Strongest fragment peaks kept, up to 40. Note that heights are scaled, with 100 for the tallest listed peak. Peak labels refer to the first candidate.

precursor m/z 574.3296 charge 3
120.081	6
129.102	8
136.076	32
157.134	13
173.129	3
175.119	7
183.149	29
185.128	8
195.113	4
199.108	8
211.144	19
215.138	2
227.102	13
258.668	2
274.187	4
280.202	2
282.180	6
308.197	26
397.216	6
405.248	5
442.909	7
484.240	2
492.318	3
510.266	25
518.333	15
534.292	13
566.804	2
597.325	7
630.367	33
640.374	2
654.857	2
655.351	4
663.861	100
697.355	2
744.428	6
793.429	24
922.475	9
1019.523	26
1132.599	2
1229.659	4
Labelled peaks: 175.119 y1; 274.187 y2; 258.668 y3++; 630.367 y5; 793.429 y6; 397.216 y6++; 922.475 y7; 1019.523 y8; 510.266 y8++; 1132.599 y9; 566.804 y9++; 1229.659 y10; 663.861 y11++; 185.128 b2; 282.180 b3; 492.318 b5; 654.857 y11-H2O++; 655.351 y11-NH3++; 157.134 a2; 183.149 PL-CO internal; 195.113 PP internal; 199.108 PE-CO internal; 211.144 PL internal; 227.102 PE internal; 308.197 PLP internal; 405.248 PLPP internal; 518.333 PLPPL internal; 534.292 PPLPE internal; 697.355 PPLPEY internal; 136.076 immonium Y
Candidate sequences:
1) LAPLPPLPEYGGK(+114.04)VR - 0.99
Modified residues: a diglycine remnant of ubiquitin on K13; Formula: C80H129N21O21; Theoretical neutral mass: 1719.9672 Da; Share of listed intensity explained: 91%; Protein: ATP synthase peripheral stalk subunit b, mitochondrial (Atp5pb, Q9CQQ7); Location: 41-55; Protein's organism: Mus musculus

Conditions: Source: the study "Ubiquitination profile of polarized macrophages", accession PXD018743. Sample origin: Mus musculus. Experimental condition: material: macrophages; treatment: vehicle (PBS); extract: K-ε-GG ubiquitin remnant peptide enrichment. Digested with trypsin. Peptides were fragmented with HCD and the spectra were recorded on Q Exactive.